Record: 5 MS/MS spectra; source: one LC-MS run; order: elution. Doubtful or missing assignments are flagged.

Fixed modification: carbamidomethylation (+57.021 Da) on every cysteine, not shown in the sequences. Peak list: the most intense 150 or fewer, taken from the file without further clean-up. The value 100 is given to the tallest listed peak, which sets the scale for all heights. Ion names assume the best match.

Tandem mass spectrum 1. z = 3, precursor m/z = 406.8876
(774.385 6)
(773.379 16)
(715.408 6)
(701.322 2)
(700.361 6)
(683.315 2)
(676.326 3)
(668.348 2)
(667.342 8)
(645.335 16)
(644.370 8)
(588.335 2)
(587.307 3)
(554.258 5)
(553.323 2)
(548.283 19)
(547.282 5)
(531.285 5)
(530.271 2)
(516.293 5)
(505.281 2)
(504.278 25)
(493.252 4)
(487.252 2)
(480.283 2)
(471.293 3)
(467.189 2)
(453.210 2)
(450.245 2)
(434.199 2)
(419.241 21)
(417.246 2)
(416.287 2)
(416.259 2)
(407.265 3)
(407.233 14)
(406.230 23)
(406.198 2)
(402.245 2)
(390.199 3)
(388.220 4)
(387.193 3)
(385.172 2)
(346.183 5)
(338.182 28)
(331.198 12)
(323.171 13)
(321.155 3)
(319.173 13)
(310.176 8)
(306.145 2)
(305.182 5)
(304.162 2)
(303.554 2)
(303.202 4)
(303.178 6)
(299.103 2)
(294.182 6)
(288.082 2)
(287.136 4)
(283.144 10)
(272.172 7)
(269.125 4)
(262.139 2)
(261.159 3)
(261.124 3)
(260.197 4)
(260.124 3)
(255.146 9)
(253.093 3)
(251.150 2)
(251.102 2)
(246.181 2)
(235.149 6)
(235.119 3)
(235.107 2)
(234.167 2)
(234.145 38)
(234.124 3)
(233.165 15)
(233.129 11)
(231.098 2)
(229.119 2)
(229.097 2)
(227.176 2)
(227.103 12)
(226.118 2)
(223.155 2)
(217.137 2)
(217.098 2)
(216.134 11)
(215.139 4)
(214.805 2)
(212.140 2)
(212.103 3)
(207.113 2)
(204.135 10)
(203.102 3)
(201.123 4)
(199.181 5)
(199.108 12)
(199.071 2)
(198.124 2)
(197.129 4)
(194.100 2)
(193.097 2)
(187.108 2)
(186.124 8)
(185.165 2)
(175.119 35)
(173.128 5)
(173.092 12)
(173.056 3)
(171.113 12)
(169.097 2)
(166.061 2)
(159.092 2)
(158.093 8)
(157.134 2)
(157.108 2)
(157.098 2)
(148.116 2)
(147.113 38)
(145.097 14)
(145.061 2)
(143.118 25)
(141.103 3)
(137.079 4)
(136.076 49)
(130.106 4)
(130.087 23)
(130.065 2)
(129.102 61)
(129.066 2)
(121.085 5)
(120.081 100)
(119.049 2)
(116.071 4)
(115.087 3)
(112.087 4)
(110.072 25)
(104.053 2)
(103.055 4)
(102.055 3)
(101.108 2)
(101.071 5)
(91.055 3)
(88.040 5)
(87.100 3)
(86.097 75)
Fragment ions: 147.113 y1 +K, 262.139 y2 +D, 203.102 b2 +TT, 331.198 b3 +K, 645.335 b5 +QW, 323.171 b5 2+, 129.102 y1-H2O, 130.087 y1-NH3, 157.098 b3-H2O 2+, 303.202 a3, 86.097 L/I immonium, 88.040 D immonium, 101.071 Q immonium, 101.108 K immonium, 159.092 W immonium, 87.100 L/I immonium 13C, 130.106 y1-H2O 13C, 148.116 y1 13C
Plausible peptides:
* TTKQWQAIDK, 25%
* something unlisted, 75%

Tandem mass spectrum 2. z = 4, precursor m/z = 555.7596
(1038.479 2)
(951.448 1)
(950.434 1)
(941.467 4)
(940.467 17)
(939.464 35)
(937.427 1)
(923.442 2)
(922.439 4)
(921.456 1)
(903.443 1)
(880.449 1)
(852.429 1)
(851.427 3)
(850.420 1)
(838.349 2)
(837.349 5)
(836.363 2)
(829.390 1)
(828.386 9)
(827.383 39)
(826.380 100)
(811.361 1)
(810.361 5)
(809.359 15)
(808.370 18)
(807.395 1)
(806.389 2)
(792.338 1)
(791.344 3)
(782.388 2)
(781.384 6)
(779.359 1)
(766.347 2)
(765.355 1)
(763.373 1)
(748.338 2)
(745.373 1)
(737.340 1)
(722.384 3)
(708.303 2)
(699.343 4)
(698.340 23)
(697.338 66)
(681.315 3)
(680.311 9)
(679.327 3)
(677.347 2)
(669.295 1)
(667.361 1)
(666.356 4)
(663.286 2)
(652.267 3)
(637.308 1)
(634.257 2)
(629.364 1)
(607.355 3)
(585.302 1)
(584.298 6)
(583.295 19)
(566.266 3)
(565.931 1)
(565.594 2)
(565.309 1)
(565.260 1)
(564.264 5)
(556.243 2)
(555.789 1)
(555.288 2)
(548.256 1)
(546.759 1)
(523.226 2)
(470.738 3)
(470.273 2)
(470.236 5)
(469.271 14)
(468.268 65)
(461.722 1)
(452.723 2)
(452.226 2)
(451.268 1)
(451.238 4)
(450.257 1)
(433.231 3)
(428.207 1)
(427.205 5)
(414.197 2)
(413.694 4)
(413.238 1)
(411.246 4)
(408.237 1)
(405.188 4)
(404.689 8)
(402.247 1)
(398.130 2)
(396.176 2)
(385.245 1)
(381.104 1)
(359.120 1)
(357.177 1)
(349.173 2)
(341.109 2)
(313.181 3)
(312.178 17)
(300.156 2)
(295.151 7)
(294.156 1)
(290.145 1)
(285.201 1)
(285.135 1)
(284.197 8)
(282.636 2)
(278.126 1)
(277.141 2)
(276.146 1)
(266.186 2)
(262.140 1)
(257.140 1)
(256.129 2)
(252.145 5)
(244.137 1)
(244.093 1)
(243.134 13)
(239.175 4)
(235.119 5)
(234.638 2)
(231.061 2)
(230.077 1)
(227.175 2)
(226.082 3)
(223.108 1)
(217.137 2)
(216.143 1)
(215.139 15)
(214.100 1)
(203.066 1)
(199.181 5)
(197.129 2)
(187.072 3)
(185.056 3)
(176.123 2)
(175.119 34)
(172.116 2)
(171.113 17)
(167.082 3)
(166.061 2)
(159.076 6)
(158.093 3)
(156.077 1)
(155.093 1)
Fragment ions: 175.119 y1 +R, 290.145 y2 +D, 427.205 y3 +H, 564.264 y4 +H, 282.636 y4 2+, 677.347 y5 +I, 806.389 y6 +E, 937.427 y7 +M, 1038.479 y8 +T, 779.359 y12 2+, 565.594 y13 3+ +H, 187.072 b2 +DA, 300.156 b3 +L, 158.093 y1-NH3, 159.076 a2, 176.123 y1 13C, 428.207 y3 13C, 565.931 y13 3+ 13C, 807.395 y6 13C
Plausible peptides:
* DALEPHFDKETMEIHHDR, 90%

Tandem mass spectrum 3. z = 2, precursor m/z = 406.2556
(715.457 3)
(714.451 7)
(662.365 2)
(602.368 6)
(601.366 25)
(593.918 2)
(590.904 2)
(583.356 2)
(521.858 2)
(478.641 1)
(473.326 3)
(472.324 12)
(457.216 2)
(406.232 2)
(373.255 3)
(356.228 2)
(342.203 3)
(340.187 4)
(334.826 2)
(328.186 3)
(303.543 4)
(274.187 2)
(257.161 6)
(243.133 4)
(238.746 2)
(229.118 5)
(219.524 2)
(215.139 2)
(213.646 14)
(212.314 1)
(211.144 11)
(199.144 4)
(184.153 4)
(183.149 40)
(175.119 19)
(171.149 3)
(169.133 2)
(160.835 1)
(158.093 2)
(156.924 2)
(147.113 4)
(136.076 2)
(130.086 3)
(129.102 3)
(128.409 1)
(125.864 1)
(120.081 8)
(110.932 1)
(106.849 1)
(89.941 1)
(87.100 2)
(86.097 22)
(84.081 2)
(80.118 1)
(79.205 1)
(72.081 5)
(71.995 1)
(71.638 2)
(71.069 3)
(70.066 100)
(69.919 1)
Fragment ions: 175.119 y1 +R, 274.187 y2 +V, 373.255 y3 +V, 472.324 y4 +V, 601.366 y5 +E, 714.451 y6 +L, 211.144 b2 +PL, 340.187 b3 +E, 158.093 y1-NH3, 257.161 y2-NH3, 356.228 y3-NH3, 583.356 y5-H2O, 183.149 a2, 171.149 internal VV-CO, 199.144 internal VV, 215.139 internal LE-CO, 229.118 internal EV, 243.133 internal LE, 328.186 internal EVV, 342.203 internal LEV, 70.066 P immonium, 72.081 V immonium, 86.097 L/I immonium, 71.069 P immonium 13C, 87.100 L/I immonium 13C, 184.153 a2 13C, 473.326 y4 13C, 602.368 y5 13C, 715.457 y6 13C
Plausible peptides:
* PLEVVVR, 99%

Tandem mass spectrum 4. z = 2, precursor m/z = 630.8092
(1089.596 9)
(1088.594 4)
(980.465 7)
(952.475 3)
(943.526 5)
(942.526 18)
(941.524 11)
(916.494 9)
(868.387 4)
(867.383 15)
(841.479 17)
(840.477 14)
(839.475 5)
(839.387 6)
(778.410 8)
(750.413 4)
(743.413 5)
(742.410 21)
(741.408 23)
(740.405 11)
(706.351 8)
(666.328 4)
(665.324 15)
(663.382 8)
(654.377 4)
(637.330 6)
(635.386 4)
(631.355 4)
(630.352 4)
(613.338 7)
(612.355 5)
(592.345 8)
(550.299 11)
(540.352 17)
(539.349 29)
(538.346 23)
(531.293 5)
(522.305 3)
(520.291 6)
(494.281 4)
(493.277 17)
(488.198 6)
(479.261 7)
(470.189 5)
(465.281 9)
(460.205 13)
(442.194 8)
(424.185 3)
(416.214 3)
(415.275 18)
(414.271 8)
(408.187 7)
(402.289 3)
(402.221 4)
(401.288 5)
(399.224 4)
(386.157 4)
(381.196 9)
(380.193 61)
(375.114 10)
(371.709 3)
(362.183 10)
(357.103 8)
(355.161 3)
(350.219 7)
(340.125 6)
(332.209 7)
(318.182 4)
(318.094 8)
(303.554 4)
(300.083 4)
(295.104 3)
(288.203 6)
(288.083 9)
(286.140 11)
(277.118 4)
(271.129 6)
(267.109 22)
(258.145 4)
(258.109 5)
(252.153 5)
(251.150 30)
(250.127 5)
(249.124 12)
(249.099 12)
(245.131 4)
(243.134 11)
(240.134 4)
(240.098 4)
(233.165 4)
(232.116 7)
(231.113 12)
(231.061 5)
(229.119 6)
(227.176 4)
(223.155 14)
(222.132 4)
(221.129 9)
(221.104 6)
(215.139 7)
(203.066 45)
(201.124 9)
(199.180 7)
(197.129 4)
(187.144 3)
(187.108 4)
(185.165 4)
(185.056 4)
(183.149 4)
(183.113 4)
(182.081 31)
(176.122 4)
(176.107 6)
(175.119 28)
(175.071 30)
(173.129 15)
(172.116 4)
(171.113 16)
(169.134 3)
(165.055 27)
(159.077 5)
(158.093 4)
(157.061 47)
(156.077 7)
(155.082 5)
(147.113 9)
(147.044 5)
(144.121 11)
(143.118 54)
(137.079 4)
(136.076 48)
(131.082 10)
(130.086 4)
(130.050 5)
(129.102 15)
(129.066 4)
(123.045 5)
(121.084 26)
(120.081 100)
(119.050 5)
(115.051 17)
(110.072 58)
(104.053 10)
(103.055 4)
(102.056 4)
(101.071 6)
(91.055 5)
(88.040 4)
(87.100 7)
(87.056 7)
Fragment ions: 182.081 y1 +Y, 531.293 y4 +HLV, 203.066 b2 +SD, 318.094 b3 +D, 375.114 b4 +G, 488.198 b5 +L, 867.383 b8 +IEH, 980.465 b9 +L, 185.056 b2-H2O, 300.083 b3-H2O, 357.103 b4-H2O, 470.189 b5-H2O, 175.071 a2, 460.205 a5, 839.387 a8, 952.475 a9, 286.140 internal DGL, 288.083 internal DDG, 350.219 internal HLV, 362.183 internal IEH-H2O, 380.193 internal IEH, 399.224 internal DGLI, 479.261 internal EHLV, 493.277 internal LIEH, 88.040 D immonium, 102.056 E immonium, 110.072 H immonium, 136.076 Y immonium, 137.079 Y immonium 13C, 381.196 internal IEH 13C, 494.281 internal LIEH 13C, 868.387 b8 13C
Plausible peptides:
* SDDGLIEHLVY, 95%

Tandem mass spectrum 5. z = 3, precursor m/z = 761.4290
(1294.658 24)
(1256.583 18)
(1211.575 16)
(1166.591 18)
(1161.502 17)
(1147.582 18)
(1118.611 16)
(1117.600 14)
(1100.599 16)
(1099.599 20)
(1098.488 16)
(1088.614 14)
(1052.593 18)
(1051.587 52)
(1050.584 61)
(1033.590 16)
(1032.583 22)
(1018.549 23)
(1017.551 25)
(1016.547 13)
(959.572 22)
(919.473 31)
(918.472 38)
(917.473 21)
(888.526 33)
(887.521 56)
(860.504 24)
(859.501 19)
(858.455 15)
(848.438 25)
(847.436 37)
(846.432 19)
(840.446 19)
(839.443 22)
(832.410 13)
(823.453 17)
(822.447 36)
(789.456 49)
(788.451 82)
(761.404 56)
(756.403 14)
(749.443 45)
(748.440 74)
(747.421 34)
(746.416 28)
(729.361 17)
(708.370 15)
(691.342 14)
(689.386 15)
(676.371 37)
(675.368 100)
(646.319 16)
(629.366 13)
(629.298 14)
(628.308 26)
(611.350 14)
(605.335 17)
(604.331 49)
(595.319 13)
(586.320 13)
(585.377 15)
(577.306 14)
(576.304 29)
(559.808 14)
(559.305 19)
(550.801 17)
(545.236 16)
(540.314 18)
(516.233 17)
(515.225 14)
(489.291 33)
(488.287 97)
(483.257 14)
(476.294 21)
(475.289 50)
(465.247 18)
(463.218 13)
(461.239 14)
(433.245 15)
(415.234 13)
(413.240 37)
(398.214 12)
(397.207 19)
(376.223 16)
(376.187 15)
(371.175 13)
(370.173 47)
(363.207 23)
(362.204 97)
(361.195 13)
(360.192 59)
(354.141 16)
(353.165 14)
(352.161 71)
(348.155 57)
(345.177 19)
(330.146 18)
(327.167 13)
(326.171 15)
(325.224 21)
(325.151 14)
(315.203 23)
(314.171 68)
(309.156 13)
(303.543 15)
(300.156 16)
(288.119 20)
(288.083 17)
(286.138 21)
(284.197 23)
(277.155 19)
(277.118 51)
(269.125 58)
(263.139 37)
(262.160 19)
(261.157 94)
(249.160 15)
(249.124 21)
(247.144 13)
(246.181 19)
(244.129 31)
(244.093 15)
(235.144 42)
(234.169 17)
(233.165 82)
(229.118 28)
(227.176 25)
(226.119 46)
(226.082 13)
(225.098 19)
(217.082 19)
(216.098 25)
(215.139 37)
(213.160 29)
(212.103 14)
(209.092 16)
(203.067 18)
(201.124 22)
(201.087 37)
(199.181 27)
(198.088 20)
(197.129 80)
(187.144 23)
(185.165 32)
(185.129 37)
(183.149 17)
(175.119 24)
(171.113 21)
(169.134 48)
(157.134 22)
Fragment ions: 362.204 y3 +TNK, 475.289 y4 +I, 604.331 y5 +E, 675.368 y6 +A, 788.451 y7 +I, 887.521 y8 +V, 1050.584 y9 +Y, 261.157 b2 +FI, 585.377 b5 +KPV, 748.440 b6 +Y, 1117.600 b10, 559.305 b10 2+, 244.129 y2-NH3, 345.177 y3-NH3, 586.320 y5-H2O, 1032.583 y9-H2O, 839.443 y15-H2O 2+, 235.144 b4-NH3 2+, 1099.599 b10-H2O, 233.165 a2, 269.125 internal PGN, 284.197 internal VIA, 314.171 internal IAE, 325.224 internal KPV, 360.192 internal PVY, 370.173 internal PGNT, 376.223 internal LYV, 413.240 internal VIAE, 483.257 internal PGNTL, 488.287 internal KPVY, 628.308 internal PVYPGN, 646.319 internal PGNTLY, 234.169 a2 13C, 262.160 b2 13C, 361.195 internal PVY 13C, 363.207 y3 13C, 371.175 internal PGNT 13C, 476.294 y4 13C, 489.291 internal KPVY 13C, 559.808 b10 2+ 13C, 605.335 y5 13C, 676.371 y6 13C, 749.443 b6 13C, 789.456 y7 13C, 888.526 y8 13C, 1033.590 y9-H2O 13C, 1051.587 y9 13C, 1052.593 y9 13C2, 1100.599 b10-H2O 13C, 1118.611 b10 13C
Plausible peptides:
* FIKPVYPGNTLYVIAEITNK via the M+2 peak, 99%

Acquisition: The sample was taken from Staphylococcus aureus. Cleavage enzyme: trypsin. Recorded on Q Exactive HF.